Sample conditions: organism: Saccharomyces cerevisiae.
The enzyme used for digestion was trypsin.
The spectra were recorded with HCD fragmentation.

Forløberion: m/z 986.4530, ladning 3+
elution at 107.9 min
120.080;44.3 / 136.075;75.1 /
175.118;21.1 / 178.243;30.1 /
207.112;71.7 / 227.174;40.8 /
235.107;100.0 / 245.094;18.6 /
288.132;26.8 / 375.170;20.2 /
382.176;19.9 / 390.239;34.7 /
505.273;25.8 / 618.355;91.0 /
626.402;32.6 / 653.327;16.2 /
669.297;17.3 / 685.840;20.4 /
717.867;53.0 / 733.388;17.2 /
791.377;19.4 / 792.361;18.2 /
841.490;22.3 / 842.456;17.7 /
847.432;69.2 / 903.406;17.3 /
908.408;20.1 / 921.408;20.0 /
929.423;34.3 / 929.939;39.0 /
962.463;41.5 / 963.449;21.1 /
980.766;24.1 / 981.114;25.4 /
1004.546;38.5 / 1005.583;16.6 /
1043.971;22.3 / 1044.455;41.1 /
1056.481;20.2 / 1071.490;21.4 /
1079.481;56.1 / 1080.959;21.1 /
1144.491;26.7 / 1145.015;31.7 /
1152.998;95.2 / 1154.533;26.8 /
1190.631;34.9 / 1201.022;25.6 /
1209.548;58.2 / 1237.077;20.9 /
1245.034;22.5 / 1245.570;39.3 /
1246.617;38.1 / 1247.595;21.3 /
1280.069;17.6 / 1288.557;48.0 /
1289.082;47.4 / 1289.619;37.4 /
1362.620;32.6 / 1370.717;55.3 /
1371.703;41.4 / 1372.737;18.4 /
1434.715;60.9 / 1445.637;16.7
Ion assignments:
120.080: imm. F
136.075: imm. Y
175.118: y(1)+
207.112: a(2)+
235.107: b(2)+
382.176: b(3)+
505.273: y(5)+
618.355: y(6)+
653.327: b(6)+
733.388: y(7)+
847.432: y(8)+
962.463: y(9)+
980.766: precursor-NH3+++
1043.971: y(19)++
1079.481: y(20)++
1144.491: y(21)-NH3++
1152.998: y(21)++
1201.022: y(22)-NH3++
1209.548: y(22)++
1246.617: y(12)+
1280.069: y(24)-NH3++
ID: YAFSALFANDNLFAQGNIDNDLSVSGR with a potassium ion in place of a proton (+37.956 Da); the site is not settled
Estimated probability: 90%
Observed mass: 2956.337 Da